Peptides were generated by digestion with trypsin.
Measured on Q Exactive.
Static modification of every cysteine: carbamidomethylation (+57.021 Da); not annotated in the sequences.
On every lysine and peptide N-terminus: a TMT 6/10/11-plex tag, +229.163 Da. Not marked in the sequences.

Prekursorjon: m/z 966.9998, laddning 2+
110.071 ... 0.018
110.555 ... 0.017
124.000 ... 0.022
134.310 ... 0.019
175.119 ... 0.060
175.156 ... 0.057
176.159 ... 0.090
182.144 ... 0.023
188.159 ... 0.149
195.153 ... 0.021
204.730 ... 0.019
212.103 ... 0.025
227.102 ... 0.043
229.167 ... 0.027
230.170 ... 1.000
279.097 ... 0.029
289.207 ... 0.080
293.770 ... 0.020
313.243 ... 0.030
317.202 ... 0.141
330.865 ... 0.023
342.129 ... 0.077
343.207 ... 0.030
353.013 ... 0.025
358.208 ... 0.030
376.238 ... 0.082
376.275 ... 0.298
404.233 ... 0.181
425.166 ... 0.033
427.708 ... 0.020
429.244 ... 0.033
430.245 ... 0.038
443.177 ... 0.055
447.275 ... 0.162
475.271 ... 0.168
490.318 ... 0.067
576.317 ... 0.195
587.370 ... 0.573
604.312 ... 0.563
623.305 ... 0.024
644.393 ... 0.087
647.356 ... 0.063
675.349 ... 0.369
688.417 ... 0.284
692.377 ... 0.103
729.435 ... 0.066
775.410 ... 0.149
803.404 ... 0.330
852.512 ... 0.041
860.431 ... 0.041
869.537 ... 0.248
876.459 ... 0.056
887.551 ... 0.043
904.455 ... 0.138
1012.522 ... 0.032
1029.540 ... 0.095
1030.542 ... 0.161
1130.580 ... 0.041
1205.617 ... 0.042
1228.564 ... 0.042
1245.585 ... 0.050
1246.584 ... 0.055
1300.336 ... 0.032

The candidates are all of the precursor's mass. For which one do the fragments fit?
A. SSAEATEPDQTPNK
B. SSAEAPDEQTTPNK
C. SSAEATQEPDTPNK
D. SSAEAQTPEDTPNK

Answer: D
The b and y ions that match come to 10 for A, 10 for B, 12 for C and 14 for D.

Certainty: 0.99
Ion assignments:
m/z 376.275: y1
m/z 490.318: y2
m/z 587.370: y3
m/z 688.417: y4
m/z 1029.540: y7
m/z 1130.580: y8
m/z 317.202: b1
m/z 404.233: b2
m/z 475.271: b3
m/z 604.312: b4
m/z 675.349: b5
m/z 803.404: b6
m/z 904.455: b7
m/z 1245.585: b10
m/z 1012.522: y7-NH3
m/z 289.207: a1
m/z 376.238: a2
m/z 447.275: a3
m/z 576.317: a4
m/z 647.356: a5
m/z 775.410: a6
m/z 876.459: a7
m/z 212.103: internal-PN
m/z 227.102: internal-PE
m/z 342.129: internal-PED
m/z 443.177: internal-TPED
m/z 230.170: intact tag
m/z 1246.584: b10 M+1